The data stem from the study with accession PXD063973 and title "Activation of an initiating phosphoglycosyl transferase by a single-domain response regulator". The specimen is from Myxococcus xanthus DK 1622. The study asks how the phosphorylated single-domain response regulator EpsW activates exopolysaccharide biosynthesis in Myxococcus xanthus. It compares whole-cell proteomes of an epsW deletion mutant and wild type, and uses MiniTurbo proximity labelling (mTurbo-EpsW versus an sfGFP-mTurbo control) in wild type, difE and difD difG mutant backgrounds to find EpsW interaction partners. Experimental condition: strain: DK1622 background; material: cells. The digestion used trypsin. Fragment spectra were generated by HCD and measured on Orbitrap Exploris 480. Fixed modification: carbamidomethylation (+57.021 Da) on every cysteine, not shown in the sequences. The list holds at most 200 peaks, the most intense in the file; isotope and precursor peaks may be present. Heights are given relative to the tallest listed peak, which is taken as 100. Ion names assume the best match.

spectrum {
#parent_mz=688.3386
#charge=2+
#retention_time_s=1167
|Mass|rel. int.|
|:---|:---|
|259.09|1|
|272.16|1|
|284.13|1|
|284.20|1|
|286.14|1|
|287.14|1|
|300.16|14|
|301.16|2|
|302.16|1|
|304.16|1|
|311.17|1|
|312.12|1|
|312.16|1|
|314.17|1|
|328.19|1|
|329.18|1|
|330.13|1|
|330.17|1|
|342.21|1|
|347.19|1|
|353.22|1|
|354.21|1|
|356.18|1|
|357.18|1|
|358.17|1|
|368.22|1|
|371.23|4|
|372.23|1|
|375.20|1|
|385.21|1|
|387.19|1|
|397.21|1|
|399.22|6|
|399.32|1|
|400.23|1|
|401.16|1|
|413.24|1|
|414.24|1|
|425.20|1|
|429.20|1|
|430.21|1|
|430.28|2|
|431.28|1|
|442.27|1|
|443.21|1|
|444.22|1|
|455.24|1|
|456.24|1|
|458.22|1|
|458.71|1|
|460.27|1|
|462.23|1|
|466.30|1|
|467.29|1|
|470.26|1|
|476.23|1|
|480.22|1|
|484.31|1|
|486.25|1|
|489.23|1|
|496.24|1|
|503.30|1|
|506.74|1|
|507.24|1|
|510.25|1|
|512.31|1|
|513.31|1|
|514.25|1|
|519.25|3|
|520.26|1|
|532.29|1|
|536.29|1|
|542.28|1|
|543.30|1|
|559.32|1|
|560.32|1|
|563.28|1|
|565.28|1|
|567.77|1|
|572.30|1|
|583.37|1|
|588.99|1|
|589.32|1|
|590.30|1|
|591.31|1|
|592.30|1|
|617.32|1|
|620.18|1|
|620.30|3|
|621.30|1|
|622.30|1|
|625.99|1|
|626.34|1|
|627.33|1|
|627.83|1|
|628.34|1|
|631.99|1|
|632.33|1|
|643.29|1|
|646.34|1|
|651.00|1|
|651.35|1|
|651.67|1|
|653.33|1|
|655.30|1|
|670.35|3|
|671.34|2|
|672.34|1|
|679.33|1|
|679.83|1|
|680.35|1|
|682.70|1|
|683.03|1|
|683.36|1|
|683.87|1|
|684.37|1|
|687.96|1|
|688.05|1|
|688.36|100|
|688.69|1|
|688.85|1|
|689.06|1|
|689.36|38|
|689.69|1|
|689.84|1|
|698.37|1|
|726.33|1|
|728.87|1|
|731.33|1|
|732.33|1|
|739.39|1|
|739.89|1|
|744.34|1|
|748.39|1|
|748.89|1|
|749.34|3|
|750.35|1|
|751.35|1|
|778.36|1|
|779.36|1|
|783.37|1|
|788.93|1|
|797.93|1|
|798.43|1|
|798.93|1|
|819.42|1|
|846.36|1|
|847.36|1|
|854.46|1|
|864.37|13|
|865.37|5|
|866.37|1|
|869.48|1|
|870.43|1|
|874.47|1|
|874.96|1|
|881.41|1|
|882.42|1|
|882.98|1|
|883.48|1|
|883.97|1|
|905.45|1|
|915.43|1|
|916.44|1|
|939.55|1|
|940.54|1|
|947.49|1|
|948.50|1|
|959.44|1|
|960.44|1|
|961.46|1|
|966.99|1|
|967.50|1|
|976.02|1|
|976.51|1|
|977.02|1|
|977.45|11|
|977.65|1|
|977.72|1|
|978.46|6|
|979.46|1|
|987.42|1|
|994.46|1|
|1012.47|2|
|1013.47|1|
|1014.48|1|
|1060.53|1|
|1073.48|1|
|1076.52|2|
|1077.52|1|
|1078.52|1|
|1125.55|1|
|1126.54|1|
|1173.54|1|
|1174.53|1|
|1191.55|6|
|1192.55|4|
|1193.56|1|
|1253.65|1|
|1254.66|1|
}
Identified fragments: 272.16 a3, 287.14 y2-NH3, 300.16 b3, 301.16 b3 isotope, 302.16 b3 2nd isotope, 304.16 y2, 328.19 int IDV, 371.23 a4, 372.23 a4 isotope, 375.20 y3, 399.22 b4, 400.23 b4 isotope, 462.23 y4, 480.22 y9-H2O++, 484.31 a5, 489.23 y9++, 512.31 b5, 513.31 b5 isotope, 519.25 y5, 520.26 y5 isotope, 620.30 y6, 621.30 y6 isotope, 622.30 y6 2nd isotope, 627.33 b6, 628.34 b6 isotope, 679.83 prec-NH3++, 731.33 y7-H2O, 732.33 y7-H2O isotope, 749.34 y7, 750.35 y7 isotope, 751.35 y7 2nd isotope, 846.36 y8-H2O, 847.36 y8-H2O isotope, 864.37 y8, 865.37 y8 isotope, 866.37 y8 2nd isotope, 959.44 y9-H2O, 960.44 y9-H2O isotope, 977.45 y9, 978.46 y9 isotope, 979.46 y9 2nd isotope, 1076.52 y10, 1077.52 y10 isotope, 1078.52 y10 2nd isotope, 1173.54 y11-H2O, 1174.53 y11-NH3, 1191.55 y11, 1192.55 y11 isotope, 1193.56 y11 2nd isotope
Best hit: AIDVIDETGSAER, probability 99%
Formula: C56H94N16O24
Theoretical neutral mass: 1374.6627 Da
Backbone bonds with an ion: 10 of 12
From protein: ATP-dependent Clp protease, ATP-binding subunit ClpA (clpA, Q1CZL2)
Residues: 408-420
Precursor neutral mass: 1374.663 Da
Probable second peptide in the scan: IGEGLVELKLPHGEHGGHGK, charge 3, m/z 688.70; its peaks: 357.18 b4, 455.24 y5, 470.26 b5, 592.30 y6, 778.36 y8, 939.55 b9, 1012.47 y10, 1125.55 y11, 1253.65 y12